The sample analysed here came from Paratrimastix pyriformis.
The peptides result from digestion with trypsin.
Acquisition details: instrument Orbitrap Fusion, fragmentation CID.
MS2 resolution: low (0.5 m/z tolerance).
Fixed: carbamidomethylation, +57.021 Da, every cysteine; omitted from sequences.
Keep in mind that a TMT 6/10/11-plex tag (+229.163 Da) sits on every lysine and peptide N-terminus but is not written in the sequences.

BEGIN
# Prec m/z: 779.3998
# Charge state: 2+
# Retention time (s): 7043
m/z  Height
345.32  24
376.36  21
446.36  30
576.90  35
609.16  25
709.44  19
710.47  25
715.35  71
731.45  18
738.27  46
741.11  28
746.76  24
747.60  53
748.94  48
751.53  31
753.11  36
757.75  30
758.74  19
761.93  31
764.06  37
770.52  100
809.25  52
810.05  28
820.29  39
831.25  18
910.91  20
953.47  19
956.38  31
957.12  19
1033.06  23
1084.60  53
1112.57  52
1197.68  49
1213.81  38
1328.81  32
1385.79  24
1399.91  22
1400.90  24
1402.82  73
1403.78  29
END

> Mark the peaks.
- 820.29: y6
- 1112.57: y8 +YE
- 446.36: b2 +SE
- 609.16: b3 +Y
- 738.27: b4 +E
- 809.25: b5 +A
- 956.38: b6 +F
- 1084.60: b7 +Q
- 1197.68: b8 +L
- 710.47: a4
- 770.52: parent-H2O 2+
- 810.05: b5 M+1

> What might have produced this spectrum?
SEYEAFQLWR - confident

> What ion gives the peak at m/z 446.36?
What appears at m/z 446.36 is b2, namely the first 2 residues (SE), charge 1+.

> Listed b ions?
b2, b3, b4, b5, b6, b7 and b8.